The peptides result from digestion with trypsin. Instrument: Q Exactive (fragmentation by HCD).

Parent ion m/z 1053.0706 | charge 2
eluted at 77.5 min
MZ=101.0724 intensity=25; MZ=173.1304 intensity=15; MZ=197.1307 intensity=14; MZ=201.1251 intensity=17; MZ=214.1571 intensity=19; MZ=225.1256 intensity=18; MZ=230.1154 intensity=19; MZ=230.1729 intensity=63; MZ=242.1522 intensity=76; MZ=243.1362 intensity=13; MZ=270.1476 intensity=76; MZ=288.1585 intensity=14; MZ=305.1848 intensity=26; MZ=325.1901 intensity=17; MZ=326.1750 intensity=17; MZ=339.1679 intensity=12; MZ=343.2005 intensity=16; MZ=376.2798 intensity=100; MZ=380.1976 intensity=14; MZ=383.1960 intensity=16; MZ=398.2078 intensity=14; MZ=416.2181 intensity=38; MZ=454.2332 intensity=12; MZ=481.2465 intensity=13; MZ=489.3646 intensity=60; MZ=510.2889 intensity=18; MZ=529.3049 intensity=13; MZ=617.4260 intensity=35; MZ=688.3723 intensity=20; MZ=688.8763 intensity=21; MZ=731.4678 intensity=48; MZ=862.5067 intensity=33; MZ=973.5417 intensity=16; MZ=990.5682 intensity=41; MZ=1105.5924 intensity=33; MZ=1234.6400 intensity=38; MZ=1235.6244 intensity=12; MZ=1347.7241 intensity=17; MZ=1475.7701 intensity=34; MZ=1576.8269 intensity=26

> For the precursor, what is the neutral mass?
2104.127 Da, which is the difference m/z − 1.00728 multiplied by 2.

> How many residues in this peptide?
Residues: 17.

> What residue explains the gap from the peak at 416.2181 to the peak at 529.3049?
With a residue mass of 113.0841, leucine or isoleucine (L/I) matches the gap of 113.0868.

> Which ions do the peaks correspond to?
101.07,immonium Q
173.13,internal SI-CO
201.13,internal SI
214.16,internal IQ-CO
225.13,internal LE-H2O
230.12,internal TGA
230.17,cleaved tag
242.15,internal IQ
243.14,internal LE
270.15,b3-H2O
288.16,b3
325.19,internal QIT-H2O
343.20,internal QIT
376.28,y1
398.21,b4-H2O
416.22,b4
489.36,y2
529.30,b5
617.43,y3
731.47,y4
862.51,y5
973.54,y6-NH3
990.57,y6
1105.59,y7
1234.64,y8
1347.72,y9
1475.77,y11
1576.83,y12

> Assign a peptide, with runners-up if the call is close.
SSIQITGALEDQMNQLK(tmt)
Match probability: 99%

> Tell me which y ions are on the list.
y1, y2, y3, y4, y5, y6, y7, y8, y9, y11 and y12.

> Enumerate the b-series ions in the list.
b3, b4 and b5.

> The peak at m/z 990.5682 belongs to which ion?
m/z 990.5682 is y6: the last 6 residues (QMNQLK), charge 1+.